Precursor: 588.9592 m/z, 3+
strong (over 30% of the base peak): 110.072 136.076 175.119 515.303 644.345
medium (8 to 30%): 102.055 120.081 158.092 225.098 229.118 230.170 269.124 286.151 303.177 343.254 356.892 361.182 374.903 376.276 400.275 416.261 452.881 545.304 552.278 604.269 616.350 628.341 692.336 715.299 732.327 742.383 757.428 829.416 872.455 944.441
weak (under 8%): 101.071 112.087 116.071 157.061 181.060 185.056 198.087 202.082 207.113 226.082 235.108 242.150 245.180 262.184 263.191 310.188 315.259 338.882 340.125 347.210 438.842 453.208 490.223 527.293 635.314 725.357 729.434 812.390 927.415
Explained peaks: 175.12 y1 +R, 303.18 y2 +Q, 416.26 y3 +L, 545.30 y4 +E, 692.34 y5 +M[+15.9949], 343.25 b1 +[+229.1629]-I, 400.28 b2 +G, 515.30 b3 +D, 644.35 b4 +E, 757.43 b5 +L, 872.46 b6 +D, 158.09 y1-NH3, 286.15 y2-NH3, 527.29 y4-H2O, 628.34 y5-CH4SO, 742.38 y6-CH4SO, 829.42 y7-CH4SO, 944.44 y8-CH4SO, 315.26 a1, 616.35 a4, 729.43 a5, 202.08 int SN, 229.12 int LD, 242.15 int LQ, 101.07 imm(Q), 102.06 imm(E), 112.09 imm(R-NH3), 230.17 intact tag
Peptide call: [+229.1629]-IGDELDSNM[+15.9949]ELQR
Reliability: near certain
Other possibilities: none in contention
Modified residues: a TMT 6/10/11-plex tag on the N-terminus and oxidation on M9
Molecular formula: C69[13C]4H122N19[15N]O28S
Calculated mass: 1763.8563 Da
Bonds covered: 11 of 12
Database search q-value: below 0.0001
Protein match: Apoptosis regulator BAX (Bax, Q07813)
Protein positions: 66-78
Taxon: Mus musculus
Order not shown by the fragments: S7-N8

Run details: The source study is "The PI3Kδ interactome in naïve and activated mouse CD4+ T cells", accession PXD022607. organism=Mus musculus. Streptavidin pull-down of p110δ-AviTag or control from lysates; in-gel trypsin digestion; TMT10plex labelling; high-pH reversed-phase fractionation; nLC-MS/MS on Q Exactive Plus with HCD. The sample: material: CD4+ T cell blasts; extract: streptavidin affinity purification; mixed: p110δ-AviTag vs control pull-down, unstimulated vs TCR-stimulated. The digest was prepared with trypsin. The peptide ions were fragmented by HCD; the mass spectrometer was Q Exactive Plus.